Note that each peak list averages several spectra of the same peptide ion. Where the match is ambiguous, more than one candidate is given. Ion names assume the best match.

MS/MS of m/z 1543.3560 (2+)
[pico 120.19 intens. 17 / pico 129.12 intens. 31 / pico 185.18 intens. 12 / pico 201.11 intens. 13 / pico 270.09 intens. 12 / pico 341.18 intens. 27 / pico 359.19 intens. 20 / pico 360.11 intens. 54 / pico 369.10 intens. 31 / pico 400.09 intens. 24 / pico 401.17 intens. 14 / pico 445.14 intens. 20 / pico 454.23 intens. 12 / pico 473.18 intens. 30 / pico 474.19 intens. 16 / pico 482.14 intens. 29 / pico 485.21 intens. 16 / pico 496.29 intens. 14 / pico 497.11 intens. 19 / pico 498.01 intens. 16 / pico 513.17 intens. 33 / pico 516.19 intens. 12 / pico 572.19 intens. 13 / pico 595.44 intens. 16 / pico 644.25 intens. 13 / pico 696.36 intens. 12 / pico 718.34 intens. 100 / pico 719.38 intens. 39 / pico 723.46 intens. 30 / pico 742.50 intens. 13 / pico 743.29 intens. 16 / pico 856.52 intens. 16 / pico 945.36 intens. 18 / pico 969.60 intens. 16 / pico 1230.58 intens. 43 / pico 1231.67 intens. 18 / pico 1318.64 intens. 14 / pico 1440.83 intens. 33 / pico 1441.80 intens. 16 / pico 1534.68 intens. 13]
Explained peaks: 718.34 is y6, 1230.58 is y11, 719.38 is y6 13C, 1440.83 is y13, 129.12 is y1-H2O, 341.18 is y3-H2O, 359.19 is y3, 945.36 is y8, 1231.67 is y11 13C, 120.19 is immonium F, 474.19 is y4, 1441.80 is y13 13C, 856.52 is b8, 969.60 is b9, 743.29 is b7, 1318.64 is b12, 644.25 is b6, 454.23 is b4-H2O
Rank 1: VFKPDGVILFSDILTPLPGMNIPFDIVK, 90%
Formula: C148H233N31O38S | Matched intensity: 51% | Bonds covered: 11 of 27 | Taxon: Zea mays | Stretches of unproven order: V1-G6, F10-D12, I13-T15, P16-L17, P18-M20, N21-I22, P23-F24, I26-K28

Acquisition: Sample organism: Zea mays. Ions fragmented via HCD. Expect fragment mass errors of up to 0.5 m/z.